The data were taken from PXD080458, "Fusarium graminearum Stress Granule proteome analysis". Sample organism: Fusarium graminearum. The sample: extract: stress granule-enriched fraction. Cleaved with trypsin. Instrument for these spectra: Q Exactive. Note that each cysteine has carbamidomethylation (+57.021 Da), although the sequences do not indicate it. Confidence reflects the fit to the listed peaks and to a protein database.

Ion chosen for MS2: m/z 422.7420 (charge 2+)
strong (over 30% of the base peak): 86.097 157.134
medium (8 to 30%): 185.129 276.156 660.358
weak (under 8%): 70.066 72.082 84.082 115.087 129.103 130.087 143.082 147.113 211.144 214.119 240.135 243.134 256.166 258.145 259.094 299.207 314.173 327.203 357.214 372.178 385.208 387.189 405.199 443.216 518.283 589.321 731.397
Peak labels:
  147.11 y1
  276.16 y2
  405.20 y3
  518.28 y4
  589.32 y5
  660.36 y6
  731.40 y7
  185.13 b2
  256.17 b3
  327.20 b4
  129.10 y1-H2O
  130.09 y1-NH3
  258.15 y2-H2O
  387.19 y3-H2O
  157.13 a2
  299.21 a4
  115.09 AA-CO internal
  143.08 AA internal
  214.12 AAA internal
  243.13 LE internal
  259.09 EE internal
  314.17 ALE internal
  372.18 LEE internal
  385.21 AALE internal
  443.22 ALEE internal
  84.08 imm. K-NH3
  86.10 imm. L/I
Peptide: LAAALEEK - 0.99
Elemental formula: C37H65N9O13
Monoisotopic mass: 843.4702 Da
Error: -0.9 ppm
Explained intensity: 96%
Bonds covered: 7 of 7
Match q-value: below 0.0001
Neutral mass: 843.469 Da